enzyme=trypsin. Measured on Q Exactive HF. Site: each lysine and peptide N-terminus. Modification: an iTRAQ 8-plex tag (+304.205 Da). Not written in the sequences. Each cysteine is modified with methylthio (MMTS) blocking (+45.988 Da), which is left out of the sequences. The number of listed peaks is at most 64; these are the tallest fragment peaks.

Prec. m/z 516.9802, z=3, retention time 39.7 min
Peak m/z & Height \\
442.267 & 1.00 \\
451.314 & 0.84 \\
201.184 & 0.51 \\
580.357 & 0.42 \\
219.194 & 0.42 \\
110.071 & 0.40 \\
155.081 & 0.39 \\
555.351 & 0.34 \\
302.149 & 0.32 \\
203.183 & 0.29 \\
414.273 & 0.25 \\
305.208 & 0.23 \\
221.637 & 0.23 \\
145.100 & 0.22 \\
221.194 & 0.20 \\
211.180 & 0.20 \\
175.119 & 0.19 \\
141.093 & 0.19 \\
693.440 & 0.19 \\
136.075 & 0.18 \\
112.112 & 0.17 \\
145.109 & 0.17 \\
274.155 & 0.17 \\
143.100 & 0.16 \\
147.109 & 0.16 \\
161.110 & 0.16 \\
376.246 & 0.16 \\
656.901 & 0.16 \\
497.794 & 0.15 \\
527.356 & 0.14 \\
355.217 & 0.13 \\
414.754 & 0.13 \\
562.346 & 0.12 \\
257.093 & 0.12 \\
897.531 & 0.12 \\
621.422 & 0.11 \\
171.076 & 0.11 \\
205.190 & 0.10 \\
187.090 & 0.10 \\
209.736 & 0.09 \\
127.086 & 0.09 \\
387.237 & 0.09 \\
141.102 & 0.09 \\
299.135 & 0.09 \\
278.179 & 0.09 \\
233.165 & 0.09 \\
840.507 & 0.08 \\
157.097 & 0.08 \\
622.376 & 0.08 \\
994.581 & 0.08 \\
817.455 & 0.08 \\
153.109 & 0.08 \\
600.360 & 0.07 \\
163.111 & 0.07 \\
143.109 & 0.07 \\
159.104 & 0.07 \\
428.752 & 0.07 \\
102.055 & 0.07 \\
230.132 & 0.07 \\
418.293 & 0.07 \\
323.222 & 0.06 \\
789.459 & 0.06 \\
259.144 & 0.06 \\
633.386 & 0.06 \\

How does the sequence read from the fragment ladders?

A neutral mass of 1547.919 Da follows from the precursor at m/z 516.9802 with charge 3+.

In the y series, reading runs from the C-terminus and begins at water plus a proton (19.018):
y1 451.314: +432.296 = K(+304.21)
y2 580.357: +129.043 = E
y3 693.440: +113.083 = L/I
y4 840.507: +147.067 = F
y5 897.531: +57.024 = G
y6 994.581: +97.050 = P
What remains between the final y ion and the whole peptide (MH+)? 554.35 = a gap that may be H + L/I, after taking off the terminal +304.21 (this step gives no order)

b series from the N-terminal end, starting value H+ (1.007):
b1 442.267: +441.260 = H with the terminal +304.21
b2 555.351: +113.084 = L/I

It matches HLPGFIEK, which is 1547.929 Da by calculation. Note that the steps do not separate L from I.

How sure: confident
Peak annotations:
E immonium: 102.055
H immonium: 110.071
internal PG-CO: 127.086
internal PG: 155.081
b1²⁺: 221.637
b2²⁺: 278.179
internal PGF: 302.149
cleaved tag: 305.208
b4²⁺: 355.217
a1: 414.273
b5²⁺: 428.752
b1: 442.267
y1: 451.314
y6²⁺: 497.794
a2: 527.356
b2: 555.351
y2-H2O: 562.346
y2: 580.357
y3: 693.440
y4: 840.507
y5: 897.531
y6: 994.581